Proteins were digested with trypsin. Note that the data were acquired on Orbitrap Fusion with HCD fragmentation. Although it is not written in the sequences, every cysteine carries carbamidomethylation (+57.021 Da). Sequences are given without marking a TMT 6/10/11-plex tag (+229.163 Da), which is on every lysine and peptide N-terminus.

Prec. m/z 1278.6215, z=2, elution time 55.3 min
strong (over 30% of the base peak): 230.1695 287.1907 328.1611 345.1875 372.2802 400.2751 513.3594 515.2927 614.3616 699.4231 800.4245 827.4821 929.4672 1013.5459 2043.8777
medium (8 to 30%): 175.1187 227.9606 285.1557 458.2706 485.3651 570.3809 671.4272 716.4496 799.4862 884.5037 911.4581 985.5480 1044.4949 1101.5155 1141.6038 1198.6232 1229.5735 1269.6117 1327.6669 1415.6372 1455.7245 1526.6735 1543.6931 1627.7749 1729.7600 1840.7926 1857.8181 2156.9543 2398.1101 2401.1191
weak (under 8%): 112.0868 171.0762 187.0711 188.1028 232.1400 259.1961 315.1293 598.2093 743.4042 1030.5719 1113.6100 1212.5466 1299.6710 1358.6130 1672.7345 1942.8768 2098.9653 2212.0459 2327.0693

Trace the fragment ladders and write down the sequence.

Precursor m/z = 1278.6215, charge = 2+, neutral mass = 2555.228 Da.

With water plus a proton (19.018) as the starting point, the y ladder from the C-terminus reads:
y1 175.1187: +156.1009 = R
y2 232.1400: +57.0213 = G
y3 345.1875: +113.0475 = P(+15.99)
y4 458.2706: +113.0831 = L/I
y5 515.2927: +57.0221 = G
y6 614.3616: +99.0689 = V
y7 743.4042: +129.0426 = E
y8 800.4245: +57.0203 = G
y9 929.4672: +129.0427 = E
y10 1044.4949: +115.0277 = D
y11 1101.5155: +57.0206 = G
y12 1229.5735: +128.0580 = Q
y13 1358.6130: +129.0395 = E
y14 1415.6372: +57.0242 = G
y15 1543.6931: +128.0559 = Q
y16 1672.7345: +129.0414 = E
y17 1729.7600: +57.0255 = G
y18 1857.8181: +128.0581 = Q
y 2043.8777: +186.0596 = a gap that fits W, or A + D, or E + G (order open)
y 2156.9543: +113.0766 = L/I
Last y -> MH+ (whole peptide): 399.28 = a gap that fits A + V, or G + L/I, after taking off the terminal +229.16 (order open)

b ions in order from the N-terminus, measured from a proton (1.007):
b1 287.1907: +286.1834 = G with the terminal +229.16
b2 400.2751: +113.0844 = L/I
b3 513.3594: +113.0843 = L/I
b4 570.3809: +57.0215 = G
b5 699.4231: +129.0422 = E
b6 827.4821: +128.0590 = Q
b7 884.5037: +57.0216 = G
b8 1013.5459: +129.0422 = E
b9 1141.6038: +128.0579 = Q
b10 1198.6232: +57.0194 = G
b11 1327.6669: +129.0437 = E
b12 1455.7245: +128.0576 = Q
b14 1627.7749: +172.0504 = a gap that fits D + G (order open)
b 1942.8768: +315.1019 = an unread stretch
b 2098.9653: +156.0885 = a gap that fits R, or G + V (order open)
b 2212.0459: +113.0806 = L/I
Remaining mass between the last b ion and MH+ - H2O: 326.18 = an unread stretch

The match is GLIGEQGEQGEQGDEGEVGIP[+15.9949]GR (calculated mass 2555.230 Da). The mass differences alone cannot distinguish L from I.

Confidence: 0.90
Identified fragments:
175.12,y1
232.14,y2
345.19,y3
458.27,y4
515.29,y5
614.36,y6
743.40,y7
800.42,y8
929.47,y9
1044.49,y10
1101.52,y11
1229.57,y12
1358.61,y13
1415.64,y14
1543.69,y15
1672.73,y16
1729.76,y17
1857.82,y18
2043.88,y20
2156.95,y21
287.19,b1
400.28,b2
513.36,b3
570.38,b4
699.42,b5
827.48,b6
884.50,b7
1013.55,b8
1141.60,b9
1198.62,b10
1327.67,b11
1455.72,b12
1627.77,b14
1942.88,b17
2098.97,b19
2212.05,b20
328.16,y3-NH3
911.46,y9-H2O
1212.55,y12-NH3
1526.67,y15-NH3
1840.79,y18-NH3
259.20,a1
372.28,a2
485.37,a3
671.43,a5
799.49,a6
985.55,a8
1113.61,a9
1299.67,a11
1269.61,parent-H2O²⁺
171.08,internal P[+15.9949]G
187.07,internal GE
315.13,internal GEQ
112.09,imm. R-NH3
230.17,whole tag